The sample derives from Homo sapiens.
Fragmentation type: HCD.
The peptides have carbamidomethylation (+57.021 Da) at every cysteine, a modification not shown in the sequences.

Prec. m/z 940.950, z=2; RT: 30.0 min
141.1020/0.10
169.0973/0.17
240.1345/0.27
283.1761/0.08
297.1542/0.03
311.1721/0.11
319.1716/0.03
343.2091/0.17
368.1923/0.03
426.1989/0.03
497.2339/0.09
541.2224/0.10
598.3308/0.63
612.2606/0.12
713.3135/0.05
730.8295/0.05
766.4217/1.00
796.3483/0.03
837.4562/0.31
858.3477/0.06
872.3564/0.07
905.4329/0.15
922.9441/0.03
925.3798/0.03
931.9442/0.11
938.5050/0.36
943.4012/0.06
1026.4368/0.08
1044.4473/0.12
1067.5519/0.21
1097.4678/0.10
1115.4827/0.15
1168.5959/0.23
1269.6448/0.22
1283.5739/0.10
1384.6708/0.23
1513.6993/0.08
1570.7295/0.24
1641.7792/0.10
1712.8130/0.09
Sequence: APAAGEDTTETAPAPGTPAR - 99%
PTMs: none
Elemental formula: C78H125N23O31
Monoisotopic mass: 1879.8912 Da
Explained intensity: 96%
Bonds covered: 14 of 19
Protein match: GAS2-like protein 1 (GAS2L1, Q99501)
Position in protein: 177-196
Organism: Homo sapiens
Order not fixed by the main ion series: P13-A14, P15-T17, P18-R20
Labelled peaks:
343.2091 → y3
598.3308 → y6
766.4217 → y8
837.4562 → y9
938.5050 → y10
1067.5519 → y11
1168.5959 → y12
1269.6448 → y13
1384.6708 → y14
1513.6993 → y15
1570.7295 → y16
1641.7792 → y17
1712.8130 → y18
905.4329 → y19^2
169.0973 → b2
240.1345 → b3
311.1721 → b4
368.1923 → b5
497.2339 → b6
612.2606 → b7
713.3135 → b8
943.4012 → b10
1044.4473 → b11
1115.4827 → b12
1283.5739 → b14
796.3483 → b9-H2O
925.3798 → b10-H2O
1026.4368 → b11-H2O
1097.4678 → b12-H2O
141.1020 → a2
283.1761 → a4
931.9442 → parent-H2O^2
297.1542 → int(PAAG)
426.1989 → int(PAAGE)
541.2224 → int(PAAGED)